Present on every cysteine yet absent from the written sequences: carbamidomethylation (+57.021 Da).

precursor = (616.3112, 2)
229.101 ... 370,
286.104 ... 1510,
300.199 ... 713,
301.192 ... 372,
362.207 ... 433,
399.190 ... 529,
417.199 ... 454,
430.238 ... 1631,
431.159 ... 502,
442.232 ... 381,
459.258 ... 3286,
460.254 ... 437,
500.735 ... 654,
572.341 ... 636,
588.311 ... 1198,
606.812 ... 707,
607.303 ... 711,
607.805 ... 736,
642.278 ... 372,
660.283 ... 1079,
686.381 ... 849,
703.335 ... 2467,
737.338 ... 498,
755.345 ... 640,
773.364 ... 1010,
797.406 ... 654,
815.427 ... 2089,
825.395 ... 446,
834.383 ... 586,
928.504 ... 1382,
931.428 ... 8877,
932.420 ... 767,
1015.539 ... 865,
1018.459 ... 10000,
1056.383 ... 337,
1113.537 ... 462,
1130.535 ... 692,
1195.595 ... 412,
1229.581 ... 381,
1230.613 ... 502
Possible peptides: {"DTSLENIPTNK": "99%"}
Modified residues: none
Molecular formula: C51H86N14O21
Monoisotopic mass: 1230.6092 Da
Precursor error: -1.1 ppm
Bond coverage: 7 of 10
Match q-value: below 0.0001
From protein: Two-component response regulator (CCNA_02783, A0A0H3CD37)
Peak assignments:
229.101 ... 370 [unknown],
286.104 ... 1510 [b(3)-H2O],
300.199 ... 713 [unknown],
301.192 ... 372 [unknown],
362.207 ... 433 [y(3)],
399.190 ... 529 [b(4)-H2O],
417.199 ... 454 [b(4)],
430.238 ... 1631 [unknown],
431.159 ... 502 [unknown],
442.232 ... 381 [y(4)-NH3],
459.258 ... 3286 [y(4)],
460.254 ... 437 [unknown],
500.735 ... 654 [unknown],
572.341 ... 636 [y(5)],
588.311 ... 1198 [unknown],
606.812 ... 707 [unknown],
607.303 ... 711 [precursor-H2O++],
607.805 ... 736 [precursor-NH3++],
642.278 ... 372 [b(6)-H2O],
660.283 ... 1079 [b(6)],
686.381 ... 849 [y(6)],
703.335 ... 2467 [unknown],
737.338 ... 498 [unknown],
755.345 ... 640 [b(7)-H2O],
773.364 ... 1010 [b(7)],
797.406 ... 654 [y(7)-H2O],
815.427 ... 2089 [y(7)],
825.395 ... 446 [unknown],
834.383 ... 586 [unknown],
928.504 ... 1382 [y(8)],
931.428 ... 8877 [unknown],
932.420 ... 767 [unknown],
1015.539 ... 865 [y(9)],
1018.459 ... 10000 [unknown],
1056.383 ... 337 [unknown],
1113.537 ... 462 [unknown],
1130.535 ... 692 [unknown],
1195.595 ... 412 [unknown],
1229.581 ... 381 [unknown],
1230.613 ... 502 [unknown]
Probably co-isolated: VISPMDGTPASR/2 at m/z 615.81, with y(4) = 430.238; y(6) = 588.311; y(7) = 703.335; y(9) = 931.428; y(10) = 1018.459

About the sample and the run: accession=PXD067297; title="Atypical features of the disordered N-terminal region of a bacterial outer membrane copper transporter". Source organism: Caulobacter vibrioides NA1000. Conditions of this sample: strain: NA1000; medium: PYE. The proteins underwent trypsin digestion. The experiment used timsTOF Pro as its mass spectrometer.